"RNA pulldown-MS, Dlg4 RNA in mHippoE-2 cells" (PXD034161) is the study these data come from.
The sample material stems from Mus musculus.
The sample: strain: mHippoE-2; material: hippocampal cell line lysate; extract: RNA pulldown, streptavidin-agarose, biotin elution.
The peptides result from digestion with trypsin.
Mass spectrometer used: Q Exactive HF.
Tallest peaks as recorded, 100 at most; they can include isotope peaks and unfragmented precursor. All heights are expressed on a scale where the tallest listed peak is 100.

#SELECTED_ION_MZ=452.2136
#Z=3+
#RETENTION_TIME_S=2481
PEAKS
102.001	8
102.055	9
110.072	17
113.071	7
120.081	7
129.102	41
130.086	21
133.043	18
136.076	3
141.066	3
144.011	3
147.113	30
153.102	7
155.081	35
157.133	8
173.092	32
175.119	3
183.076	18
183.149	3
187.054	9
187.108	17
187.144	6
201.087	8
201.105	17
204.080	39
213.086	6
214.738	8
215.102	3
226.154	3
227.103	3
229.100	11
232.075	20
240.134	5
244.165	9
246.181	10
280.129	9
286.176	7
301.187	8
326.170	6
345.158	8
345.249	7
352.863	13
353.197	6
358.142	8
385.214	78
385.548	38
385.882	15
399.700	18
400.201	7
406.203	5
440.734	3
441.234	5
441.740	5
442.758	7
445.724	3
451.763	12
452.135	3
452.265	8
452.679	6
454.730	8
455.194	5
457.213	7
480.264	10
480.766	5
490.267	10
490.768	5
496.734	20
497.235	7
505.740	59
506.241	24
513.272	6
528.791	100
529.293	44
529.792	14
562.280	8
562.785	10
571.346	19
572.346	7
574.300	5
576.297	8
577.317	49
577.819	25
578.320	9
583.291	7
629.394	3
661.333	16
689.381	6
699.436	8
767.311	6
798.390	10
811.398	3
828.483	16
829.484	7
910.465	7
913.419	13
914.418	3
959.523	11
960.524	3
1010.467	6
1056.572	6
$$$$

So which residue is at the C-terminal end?
K (lysine).

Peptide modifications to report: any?
Modified: yes (carbamidomethylation on C1 and carbamidomethylation on C8).

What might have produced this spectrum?
C(cam)ALPDHSC(cam)LGPK
Estimated confidence: high, 99%

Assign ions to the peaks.
505.740 y9^2+, 129.102 y1-H2O, 204.080 a2, 147.113 y1, 506.241 y9^2+ isotope, 130.086 y1-NH3, 232.075 b2, 496.734 y9-H2O^2+, 133.043 a1, 399.700 y7^2+, 110.072 imm(H), 661.333 y6, 913.419 y8, 562.785 y10^2+ isotope, 798.390 y7, 244.165 y2, 301.187 y3, 562.280 y10^2+, 345.158 b3, 497.235 y9-H2O^2+ isotope, 457.213 y8^2+, 400.201 y7^2+ isotope, 1010.467 y9, 326.170 internal LPD, 574.300 y5, 226.154 y2-H2O, 914.418 y8 isotope
Looks chimeric with: EAPPMEKPEVVK, 3+, precursor 451.91. Ions: 201.087 b2, 246.181 y2, 345.249 y3, 571.346 y5, 699.436 y6, 828.483 y7, 959.523 y8, 1056.572 y9